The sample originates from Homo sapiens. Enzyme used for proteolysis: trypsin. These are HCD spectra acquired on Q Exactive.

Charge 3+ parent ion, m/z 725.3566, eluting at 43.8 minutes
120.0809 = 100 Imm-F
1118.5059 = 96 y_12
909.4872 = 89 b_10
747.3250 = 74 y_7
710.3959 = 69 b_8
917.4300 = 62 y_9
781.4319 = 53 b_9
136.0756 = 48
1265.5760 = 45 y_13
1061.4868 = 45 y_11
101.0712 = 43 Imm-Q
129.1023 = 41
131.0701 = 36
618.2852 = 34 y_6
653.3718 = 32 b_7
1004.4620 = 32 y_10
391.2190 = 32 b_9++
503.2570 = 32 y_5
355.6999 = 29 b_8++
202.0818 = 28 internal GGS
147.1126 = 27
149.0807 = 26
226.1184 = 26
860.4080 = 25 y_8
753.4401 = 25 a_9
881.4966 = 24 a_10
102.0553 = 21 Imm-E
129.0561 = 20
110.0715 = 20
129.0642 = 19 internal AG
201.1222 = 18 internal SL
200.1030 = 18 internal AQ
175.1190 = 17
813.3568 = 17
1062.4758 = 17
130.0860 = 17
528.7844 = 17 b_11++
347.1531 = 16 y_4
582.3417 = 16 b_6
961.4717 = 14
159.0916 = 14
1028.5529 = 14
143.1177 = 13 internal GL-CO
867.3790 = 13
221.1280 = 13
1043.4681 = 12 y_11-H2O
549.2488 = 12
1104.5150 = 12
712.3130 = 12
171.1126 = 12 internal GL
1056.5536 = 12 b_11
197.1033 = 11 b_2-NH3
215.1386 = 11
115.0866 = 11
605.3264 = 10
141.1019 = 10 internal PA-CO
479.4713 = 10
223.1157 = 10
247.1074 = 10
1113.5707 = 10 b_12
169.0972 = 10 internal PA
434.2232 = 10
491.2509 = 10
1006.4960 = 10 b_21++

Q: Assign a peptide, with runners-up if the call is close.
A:
1. GRPASLAGAQFGGSGLEDRPSSG: near certain

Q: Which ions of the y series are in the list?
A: y4, y5, y6, y7, y8, y9, y10, y11, y12 and y13.

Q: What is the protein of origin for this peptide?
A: Transcription factor E2-alpha (TCF3, P15923), residues 35 to 57.

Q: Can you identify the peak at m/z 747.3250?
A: m/z 747.3250 is assigned as y_7, that is, the last 7 residues (EDRPSSG), charge 1+.

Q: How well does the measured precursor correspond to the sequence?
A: m/z calculated: 725.3577. Resulting error: -1.5 ppm.